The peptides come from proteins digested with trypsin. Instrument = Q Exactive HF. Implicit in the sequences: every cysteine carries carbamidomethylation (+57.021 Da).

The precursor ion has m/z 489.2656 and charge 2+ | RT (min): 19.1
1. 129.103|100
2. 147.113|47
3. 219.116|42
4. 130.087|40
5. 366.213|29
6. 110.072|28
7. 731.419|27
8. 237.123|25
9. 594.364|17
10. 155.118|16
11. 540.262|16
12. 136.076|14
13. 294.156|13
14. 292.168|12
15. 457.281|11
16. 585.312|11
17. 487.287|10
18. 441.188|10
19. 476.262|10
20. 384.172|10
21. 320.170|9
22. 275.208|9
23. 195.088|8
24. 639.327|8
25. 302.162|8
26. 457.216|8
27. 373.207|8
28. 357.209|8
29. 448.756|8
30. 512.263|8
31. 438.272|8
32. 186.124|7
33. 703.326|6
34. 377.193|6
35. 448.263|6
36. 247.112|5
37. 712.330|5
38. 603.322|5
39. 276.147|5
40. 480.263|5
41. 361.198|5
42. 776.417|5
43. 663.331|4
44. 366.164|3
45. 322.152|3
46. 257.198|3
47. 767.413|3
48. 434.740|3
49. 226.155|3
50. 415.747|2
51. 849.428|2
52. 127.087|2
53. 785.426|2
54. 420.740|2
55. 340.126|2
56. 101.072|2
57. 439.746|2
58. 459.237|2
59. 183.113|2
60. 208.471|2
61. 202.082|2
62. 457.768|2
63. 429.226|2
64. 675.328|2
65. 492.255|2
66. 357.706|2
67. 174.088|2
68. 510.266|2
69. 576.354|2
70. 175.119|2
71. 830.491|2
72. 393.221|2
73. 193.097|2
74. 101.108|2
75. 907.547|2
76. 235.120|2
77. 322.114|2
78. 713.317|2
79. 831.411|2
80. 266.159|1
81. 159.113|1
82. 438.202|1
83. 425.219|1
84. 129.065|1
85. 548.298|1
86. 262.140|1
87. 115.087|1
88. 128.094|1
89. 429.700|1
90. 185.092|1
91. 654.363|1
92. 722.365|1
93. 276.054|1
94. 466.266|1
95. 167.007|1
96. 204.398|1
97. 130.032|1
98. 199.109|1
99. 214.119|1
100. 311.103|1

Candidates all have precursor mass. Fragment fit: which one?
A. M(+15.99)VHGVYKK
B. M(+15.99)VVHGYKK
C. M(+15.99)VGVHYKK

It is A, M(+15.99)VHGVYKK.

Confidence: confident, 99%
Fragment matches: imm(K) (101.108), imm(H) (110.072), y1-H2O (129.103), y1-NH3 (130.087), imm(Y) (136.076), y1 (147.113), b2-CH4SO (183.113), internal-HG (195.088), a2 (219.116), b2 (247.112), y2-H2O (257.198), y2 (275.208), internal-YK (292.168), internal-VHG (294.156), b3-CH4SO (320.170), y6-NH3²⁺ (357.706), b3-H2O (366.164), y6²⁺ (366.213), b4-CH4SO (377.193), b3 (384.172), y7²⁺ (415.747), y3 (438.272), b4 (441.188), internal-HGVY (457.216), b5-CH4SO (476.262), parent-H2O²⁺ (480.263), a5 (512.263), b5 (540.262), y5 (594.364), b6-CH4SO (639.327), a6 (675.328), b6 (703.326), y6 (731.419), y7 (830.491), b7 (831.411)